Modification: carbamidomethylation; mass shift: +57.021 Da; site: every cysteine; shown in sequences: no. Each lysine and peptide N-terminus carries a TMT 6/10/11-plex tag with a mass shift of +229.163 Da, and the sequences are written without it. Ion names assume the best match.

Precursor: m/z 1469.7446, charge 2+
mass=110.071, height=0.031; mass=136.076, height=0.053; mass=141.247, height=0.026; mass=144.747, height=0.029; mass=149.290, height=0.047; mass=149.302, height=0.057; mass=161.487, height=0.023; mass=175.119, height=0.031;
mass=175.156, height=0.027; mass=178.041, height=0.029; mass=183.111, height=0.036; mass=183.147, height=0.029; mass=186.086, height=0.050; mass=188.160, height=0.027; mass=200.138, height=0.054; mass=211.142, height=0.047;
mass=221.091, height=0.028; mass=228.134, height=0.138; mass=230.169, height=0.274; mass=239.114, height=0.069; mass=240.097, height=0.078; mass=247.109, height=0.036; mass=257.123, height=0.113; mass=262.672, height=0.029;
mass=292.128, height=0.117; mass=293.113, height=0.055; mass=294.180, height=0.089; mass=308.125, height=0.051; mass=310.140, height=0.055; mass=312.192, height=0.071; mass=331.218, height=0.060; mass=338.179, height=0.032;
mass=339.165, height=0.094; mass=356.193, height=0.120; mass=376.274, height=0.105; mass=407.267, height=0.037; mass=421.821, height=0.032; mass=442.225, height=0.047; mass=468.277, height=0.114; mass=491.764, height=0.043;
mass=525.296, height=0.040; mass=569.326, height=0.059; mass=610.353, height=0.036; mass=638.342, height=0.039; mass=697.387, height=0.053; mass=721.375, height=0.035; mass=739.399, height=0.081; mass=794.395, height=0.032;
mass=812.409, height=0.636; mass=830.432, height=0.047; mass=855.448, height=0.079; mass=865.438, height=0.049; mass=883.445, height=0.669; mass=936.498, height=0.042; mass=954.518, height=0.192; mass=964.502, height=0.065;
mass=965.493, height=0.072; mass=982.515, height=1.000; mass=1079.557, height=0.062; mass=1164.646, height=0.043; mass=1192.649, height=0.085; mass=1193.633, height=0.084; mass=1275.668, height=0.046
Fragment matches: y2 +QY = 310.140, b1 +T = 331.218, b2 +H = 468.277, b3 +T = 569.326, b4 +Q = 697.387, b5 +D = 812.409, b6 +A = 883.445, b7 +V = 982.515, b8 +P = 1079.557, b9 +L = 1192.649, y2-H2O = 292.128, y2-NH3 = 293.113, b5-H2O = 794.395, b6-H2O = 865.438, b7-H2O = 964.502, b7-NH3 = 965.493, a6 = 855.448, a7 = 954.518, internal-PL-CO = 183.147, internal-GQ = 186.086, internal-VQ-CO = 200.138, internal-PL = 211.142, internal-GY = 221.091, internal-VQ = 228.134, internal-HT = 239.114, internal-QQ = 257.123, internal-PLT-H2O = 294.180, internal-SGY = 308.125, internal-PLT = 312.192, internal-VQQ = 356.193, internal-PLTLGQ = 610.353, Imm-H = 110.071, Imm-Y = 136.076, whole tag = 230.169
First choice: THTQDAVPLTLGQEFSGYVQQVQY - 0.90
Formula: C129[13C]4H201N32[15N]O42
Monoisotopic mass: 2937.4711 Da
Mass error: +1.2 ppm
Intensity explained: 78%
Bonds covered: 10 of 23
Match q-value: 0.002
Neutral mass: 2937.475 Da
Specificity: one end was not made by the enzyme
Residues whose order the peaks leave open: T10-V22, Q23-Y24

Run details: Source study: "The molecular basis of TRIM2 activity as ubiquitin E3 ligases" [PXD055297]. Species listed for the study: Homo sapiens and Mus musculus. Experimental condition: method: TMT isobaric labelling, high pH reversed-phase fractionation, nanoLC-MS/MS DDA; fraction: fraction 11. Digestion protease: trypsin. These are HCD spectra.